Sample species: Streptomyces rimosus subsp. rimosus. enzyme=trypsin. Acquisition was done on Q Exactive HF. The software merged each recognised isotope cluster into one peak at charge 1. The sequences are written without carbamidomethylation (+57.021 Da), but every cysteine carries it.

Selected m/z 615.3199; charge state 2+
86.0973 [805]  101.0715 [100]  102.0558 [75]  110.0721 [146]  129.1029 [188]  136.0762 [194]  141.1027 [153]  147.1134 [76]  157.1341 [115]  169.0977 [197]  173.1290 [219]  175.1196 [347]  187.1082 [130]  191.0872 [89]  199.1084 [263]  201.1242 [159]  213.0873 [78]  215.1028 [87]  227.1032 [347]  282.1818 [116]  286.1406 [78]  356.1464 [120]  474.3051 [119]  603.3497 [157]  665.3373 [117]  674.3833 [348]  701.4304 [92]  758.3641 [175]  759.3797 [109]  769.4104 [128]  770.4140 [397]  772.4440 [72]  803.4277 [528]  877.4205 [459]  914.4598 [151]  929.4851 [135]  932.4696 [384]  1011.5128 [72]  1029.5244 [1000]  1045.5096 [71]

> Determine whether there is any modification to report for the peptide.
No modification to report.

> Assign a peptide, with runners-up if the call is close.
LSPEEAEVVTR (0.99)

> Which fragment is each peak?
86.0973: immonium L/I, 102.0558: immonium E, 173.1290: a2, 175.1196: y1, 199.1084: internal PE-CO, 201.1242: b2, 227.1032: internal PE, 356.1464: internal PEE, 474.3051: y4, 603.3497: y5, 674.3833: y6, 803.4277: y7, 914.4598: y8-H2O, 932.4696: y8, 1011.5128: y9-H2O, 1029.5244: y9